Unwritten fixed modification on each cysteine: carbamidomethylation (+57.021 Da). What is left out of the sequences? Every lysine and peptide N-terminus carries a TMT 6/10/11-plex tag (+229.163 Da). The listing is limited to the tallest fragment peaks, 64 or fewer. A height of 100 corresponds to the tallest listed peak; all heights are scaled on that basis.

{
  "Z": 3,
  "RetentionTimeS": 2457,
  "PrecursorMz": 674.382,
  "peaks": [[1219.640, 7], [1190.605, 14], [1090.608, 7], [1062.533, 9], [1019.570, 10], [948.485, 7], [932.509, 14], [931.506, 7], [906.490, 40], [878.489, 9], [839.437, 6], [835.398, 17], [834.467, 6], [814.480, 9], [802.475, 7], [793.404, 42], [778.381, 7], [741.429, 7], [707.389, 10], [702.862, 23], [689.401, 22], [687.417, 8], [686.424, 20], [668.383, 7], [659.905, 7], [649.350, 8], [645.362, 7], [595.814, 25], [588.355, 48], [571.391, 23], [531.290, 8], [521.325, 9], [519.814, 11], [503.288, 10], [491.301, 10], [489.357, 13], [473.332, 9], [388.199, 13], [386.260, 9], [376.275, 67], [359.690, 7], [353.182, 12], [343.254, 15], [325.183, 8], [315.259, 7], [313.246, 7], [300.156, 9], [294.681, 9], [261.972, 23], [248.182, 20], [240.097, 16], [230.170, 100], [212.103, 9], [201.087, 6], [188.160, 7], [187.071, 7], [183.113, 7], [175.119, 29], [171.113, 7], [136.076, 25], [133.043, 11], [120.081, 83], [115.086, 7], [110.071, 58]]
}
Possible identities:
#1 GYAQSGLLAEITPDK [0.99]
Intensity explained: 38%; Bond coverage: 10 of 14; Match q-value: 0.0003; Source protein: Maltose/maltodextrin-binding periplasmic protein (malE, P0AEX9); Location: 95-109; Taxon: Escherichia coli; Observed mass: 2020.124 Da; Cleavage: one end was not made by the enzyme
Explained peaks: 136.076 -> imm. Y | 230.170 -> cleaved tag | 294.681 -> y_3 2+ | 376.275 -> y_1 | 491.301 -> y_2 | 588.355 -> y_3 | 649.350 -> b_4 | 668.383 -> prec-H2O 3+ | 689.401 -> y_4 | 793.404 -> b_6 | 878.489 -> a_7 | 906.490 -> b_7 | 1019.570 -> b_8 | 1090.608 -> b_9 | 1219.640 -> b_10

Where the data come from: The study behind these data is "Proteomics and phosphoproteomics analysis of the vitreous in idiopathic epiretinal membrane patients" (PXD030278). The analysed material came from Homo sapiens. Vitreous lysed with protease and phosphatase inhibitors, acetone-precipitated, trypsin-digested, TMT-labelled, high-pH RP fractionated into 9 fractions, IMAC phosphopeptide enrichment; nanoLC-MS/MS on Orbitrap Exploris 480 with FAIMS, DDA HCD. Proteins were digested with trypsin. The spectra come from Orbitrap Exploris 480, and fragmentation was by HCD.